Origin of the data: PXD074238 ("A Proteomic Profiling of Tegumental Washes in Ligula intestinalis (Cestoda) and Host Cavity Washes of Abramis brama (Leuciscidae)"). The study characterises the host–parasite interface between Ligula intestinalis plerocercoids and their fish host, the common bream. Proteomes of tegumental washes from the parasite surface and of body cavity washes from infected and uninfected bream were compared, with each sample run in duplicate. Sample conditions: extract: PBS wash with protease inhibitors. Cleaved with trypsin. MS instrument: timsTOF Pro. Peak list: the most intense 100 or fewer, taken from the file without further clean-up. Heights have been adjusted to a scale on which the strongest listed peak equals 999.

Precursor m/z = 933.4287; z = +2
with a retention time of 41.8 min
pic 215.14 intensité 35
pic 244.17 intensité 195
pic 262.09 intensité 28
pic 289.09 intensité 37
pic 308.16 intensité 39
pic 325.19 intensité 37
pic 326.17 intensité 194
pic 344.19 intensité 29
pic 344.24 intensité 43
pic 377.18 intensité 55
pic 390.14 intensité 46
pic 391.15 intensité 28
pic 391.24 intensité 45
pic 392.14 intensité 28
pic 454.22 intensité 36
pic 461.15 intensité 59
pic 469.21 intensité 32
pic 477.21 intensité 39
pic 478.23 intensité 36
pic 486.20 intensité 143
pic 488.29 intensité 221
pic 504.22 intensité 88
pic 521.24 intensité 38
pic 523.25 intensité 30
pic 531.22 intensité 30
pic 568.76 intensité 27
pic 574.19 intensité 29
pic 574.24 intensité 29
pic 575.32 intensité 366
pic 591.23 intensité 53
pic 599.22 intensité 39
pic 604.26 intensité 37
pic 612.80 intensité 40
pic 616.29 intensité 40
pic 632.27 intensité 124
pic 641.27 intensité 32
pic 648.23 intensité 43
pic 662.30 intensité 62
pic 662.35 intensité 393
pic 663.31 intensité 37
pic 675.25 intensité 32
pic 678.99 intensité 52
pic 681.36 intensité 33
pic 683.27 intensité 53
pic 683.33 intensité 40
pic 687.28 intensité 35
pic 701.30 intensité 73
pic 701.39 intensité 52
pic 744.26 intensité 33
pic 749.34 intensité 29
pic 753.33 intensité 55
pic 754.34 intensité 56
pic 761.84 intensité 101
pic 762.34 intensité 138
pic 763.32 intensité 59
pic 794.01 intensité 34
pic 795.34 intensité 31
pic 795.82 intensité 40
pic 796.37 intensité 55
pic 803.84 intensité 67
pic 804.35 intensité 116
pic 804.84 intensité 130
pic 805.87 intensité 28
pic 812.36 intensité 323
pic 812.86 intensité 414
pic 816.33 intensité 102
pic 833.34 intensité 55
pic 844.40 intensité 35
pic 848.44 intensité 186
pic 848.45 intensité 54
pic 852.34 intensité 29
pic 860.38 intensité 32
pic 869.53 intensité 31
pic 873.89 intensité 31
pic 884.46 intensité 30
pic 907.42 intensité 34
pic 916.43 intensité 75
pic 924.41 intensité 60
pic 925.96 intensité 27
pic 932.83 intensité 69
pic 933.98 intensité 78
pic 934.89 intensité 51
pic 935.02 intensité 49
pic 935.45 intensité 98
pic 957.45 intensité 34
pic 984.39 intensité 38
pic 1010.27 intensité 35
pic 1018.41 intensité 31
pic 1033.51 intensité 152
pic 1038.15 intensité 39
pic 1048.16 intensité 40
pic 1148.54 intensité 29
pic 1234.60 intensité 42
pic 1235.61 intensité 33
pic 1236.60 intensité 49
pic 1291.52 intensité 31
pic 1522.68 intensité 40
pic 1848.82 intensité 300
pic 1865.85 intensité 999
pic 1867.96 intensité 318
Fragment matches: y2 244.17, y3 391.24, y4 488.29, y5 575.32, y6 662.35, y7 848.44, y9 1033.51, y11 1234.60, y13 1522.68, y13++ 761.84, y14++ 812.36, b3 344.19, b4 504.22, b5 632.27, b7 833.34, b9 1018.41, b11 1291.52, y13-NH3++ 753.33, y14-NH3++ 803.84, y15-NH3++ 860.38, b3-H2O 326.17, b4-H2O 486.20, b6-H2O 701.30, b7-NH3 816.33, a2 215.14, precursor-H2O++ 924.41, precursor 1865.85, internal TC(cam)Q 390.14, y13++ isotope 762.34, y14++ isotope 812.86, y11 isotope 1235.61
Candidate: EITC(cam)QSNGQWSSPFPK
Assignment confidence: firm, 99%
Mods: carbamidomethylation on C4 | Molecular formula: C81H120N22O27S | Monoisotopic mass: 1864.8414 Da | Error: +0.8 ppm | Intensity explained: 58% | Cleavages seen: 11 of 15 | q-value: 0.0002 | Observed mass: 1864.843 Da